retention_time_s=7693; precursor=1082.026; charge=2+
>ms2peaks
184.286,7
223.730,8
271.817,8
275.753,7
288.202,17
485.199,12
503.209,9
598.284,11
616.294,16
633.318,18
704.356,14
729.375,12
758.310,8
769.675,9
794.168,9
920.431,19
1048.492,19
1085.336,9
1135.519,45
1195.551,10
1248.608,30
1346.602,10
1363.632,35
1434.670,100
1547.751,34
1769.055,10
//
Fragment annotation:
- 288.202: y2
- 633.318: y5
- 704.356: y6
- 920.431: y8
- 1048.492: y9
- 1135.519: y10
- 1248.608: y11
- 1363.632: y12
- 1434.670: y13
- 1547.751: y14
- 503.209: b6
- 616.294: b7
- 729.375: b8
- 1346.602: y12-NH3
- 485.199: b6-H2O
- 598.284: b7-H2O
What it could be:
1. AGSATDLIADLSQSEASEELR	99%
Modifications: none | Intensity explained: 83% | Cleavages seen: 11 of 20 | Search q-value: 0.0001 | Species: Sparus aurata

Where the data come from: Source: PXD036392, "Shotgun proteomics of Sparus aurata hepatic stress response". The biological material was derived from Sparus aurata. Digestion was done with trypsin. Acquisition instrument: Q Exactive.